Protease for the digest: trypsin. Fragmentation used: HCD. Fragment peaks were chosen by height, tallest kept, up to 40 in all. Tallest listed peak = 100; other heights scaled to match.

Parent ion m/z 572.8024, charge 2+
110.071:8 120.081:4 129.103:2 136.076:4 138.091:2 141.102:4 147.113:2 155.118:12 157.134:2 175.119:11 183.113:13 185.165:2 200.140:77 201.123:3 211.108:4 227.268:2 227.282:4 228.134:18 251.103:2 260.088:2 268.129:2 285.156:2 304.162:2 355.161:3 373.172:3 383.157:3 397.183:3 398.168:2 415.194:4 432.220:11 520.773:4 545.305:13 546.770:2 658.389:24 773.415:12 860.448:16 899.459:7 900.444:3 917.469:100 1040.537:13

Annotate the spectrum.
175.119 -> y1, 304.162 -> y2, 432.220 -> y3, 545.305 -> y4, 658.389 -> y5, 773.415 -> y6, 860.448 -> y7, 917.469 -> y8, 228.134 -> b2, 285.156 -> b3, 415.194 -> y3-NH3, 899.459 -> y8-H2O, 900.444 -> y8-NH3, 211.108 -> b2-NH3, 268.129 -> b3-NH3, 355.161 -> b4-NH3, 200.140 -> a2, 260.088 -> internal GSD, 373.172 -> internal LGSD

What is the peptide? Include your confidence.
NLGSDLIQER [almost certain, 99%]

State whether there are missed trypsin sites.
Zero missed sites.